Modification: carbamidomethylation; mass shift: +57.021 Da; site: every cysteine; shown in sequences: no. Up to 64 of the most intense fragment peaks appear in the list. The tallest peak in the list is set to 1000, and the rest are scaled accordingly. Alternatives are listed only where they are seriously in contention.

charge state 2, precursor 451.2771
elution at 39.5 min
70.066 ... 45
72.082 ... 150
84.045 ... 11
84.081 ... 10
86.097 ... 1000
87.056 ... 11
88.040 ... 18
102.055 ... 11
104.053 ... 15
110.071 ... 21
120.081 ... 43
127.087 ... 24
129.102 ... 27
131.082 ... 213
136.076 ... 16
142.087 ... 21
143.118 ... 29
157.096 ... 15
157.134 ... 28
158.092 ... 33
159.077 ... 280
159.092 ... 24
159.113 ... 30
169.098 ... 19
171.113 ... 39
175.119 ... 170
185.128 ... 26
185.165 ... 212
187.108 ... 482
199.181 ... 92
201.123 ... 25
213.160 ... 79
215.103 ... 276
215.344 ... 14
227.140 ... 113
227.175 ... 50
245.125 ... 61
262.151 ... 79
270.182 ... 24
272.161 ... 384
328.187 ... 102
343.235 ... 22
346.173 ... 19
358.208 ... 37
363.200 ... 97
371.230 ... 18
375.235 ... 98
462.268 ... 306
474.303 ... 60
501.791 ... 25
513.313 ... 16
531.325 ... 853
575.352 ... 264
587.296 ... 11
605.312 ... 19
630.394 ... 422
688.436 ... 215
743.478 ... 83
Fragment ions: 175.119 [y1 +R]; 262.151 [y2 +S]; 375.235 [y3 +L]; 474.303 [y4 +V]; 531.325 [y5 +G]; 630.394 [y6 +V]; 743.478 [y7 +L]; 159.077 [b2 +SA]; 272.161 [b3 +L]; 371.230 [b4 +V]; 158.092 [y1-17]; 245.125 [y2-17]; 358.208 [y3-17]; 513.313 [y5-18]; 131.082 [a2]; 343.235 [a4]; 129.102 [internal VG-28]; 157.096 [internal VG]; 157.134 [internal AL-28]; 185.128 [internal AL]; 185.165 [internal LV-28]; 201.123 [internal LS]; 213.160 [internal LV]; 270.182 [internal LVG]; 72.082 [imm V]; 86.097 [imm L/I]
Potential peptides:
1. SALVGVLSR: almost certain
Mods: none | Chemical formula: C39H72N12O12 | Backbone bonds with an ion: 7 of 8 | Protein match: Pyridoxal phosphate homeostasis protein (FRAAL2202, Q0RNN5) | Protein positions: 166-174 | Order not fixed by the main ion series: S1-A2
Probable second peptide in the scan: DVLLVTSR (2+), giving 215.103 [b2]; 328.187 [b3]; 363.200 [y3]; 462.268 [y4]; 575.352 [y5]; 688.436 [y6]

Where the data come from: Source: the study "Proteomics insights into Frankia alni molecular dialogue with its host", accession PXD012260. organism=Frankia alni ACN14a. Experimental condition: strain: ACN14a. The digest was prepared with trypsin. The instrument used was Q Exactive.